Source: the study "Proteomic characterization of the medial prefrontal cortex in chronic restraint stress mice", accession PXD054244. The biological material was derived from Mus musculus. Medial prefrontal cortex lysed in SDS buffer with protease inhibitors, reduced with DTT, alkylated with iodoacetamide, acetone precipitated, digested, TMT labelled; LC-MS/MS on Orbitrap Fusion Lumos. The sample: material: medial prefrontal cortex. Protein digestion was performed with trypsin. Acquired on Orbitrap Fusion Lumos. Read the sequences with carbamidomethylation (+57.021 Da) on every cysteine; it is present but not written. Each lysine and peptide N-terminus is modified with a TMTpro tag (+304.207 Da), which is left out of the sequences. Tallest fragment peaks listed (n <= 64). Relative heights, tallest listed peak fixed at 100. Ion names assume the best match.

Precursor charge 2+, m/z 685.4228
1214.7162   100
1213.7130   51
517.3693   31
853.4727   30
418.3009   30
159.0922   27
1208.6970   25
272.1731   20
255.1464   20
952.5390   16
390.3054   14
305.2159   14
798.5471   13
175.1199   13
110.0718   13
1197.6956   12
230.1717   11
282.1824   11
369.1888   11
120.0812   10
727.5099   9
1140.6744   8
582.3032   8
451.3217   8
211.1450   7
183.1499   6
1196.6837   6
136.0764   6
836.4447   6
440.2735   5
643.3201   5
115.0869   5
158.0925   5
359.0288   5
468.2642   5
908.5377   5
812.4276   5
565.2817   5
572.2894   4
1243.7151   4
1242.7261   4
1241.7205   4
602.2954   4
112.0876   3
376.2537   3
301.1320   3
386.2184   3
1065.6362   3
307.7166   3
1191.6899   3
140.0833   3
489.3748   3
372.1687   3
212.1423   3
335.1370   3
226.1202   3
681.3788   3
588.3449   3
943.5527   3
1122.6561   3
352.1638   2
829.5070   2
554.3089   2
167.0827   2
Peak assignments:
112.0876  imm R-NH3
158.0925  y1-NH3
159.0922  imm W
175.1199  y1
183.1499  internal PL-CO
211.1450  internal PL
255.1464  y2-NH3
272.1731  y2
282.1824  internal PLA
301.1320  internal WN
305.2159  intact tag
369.1888  y3-NH3
372.1687  internal AWN
386.2184  y3
390.3054  a1
418.3009  b1
468.2642  y8-NH3++
489.3748  a2
517.3693  b2
572.2894  y4
582.3032  internal PLAWN
727.5099  b4
798.5471  b5
836.4447  y7-NH3
853.4727  y7
952.5390  y8
Likeliest peptide: IVPLAWNPR
Estimated confidence: secure
Alternative assignments: nothing close
Modifications: only the fixed ones
Molecular formula: C59[13C]7H105N15[15N]2O14
Bonds covered: 7 of 8
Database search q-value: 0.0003
From protein: Contactin-associated protein 1 (Cntnap1, O54991)
Residues: 149-157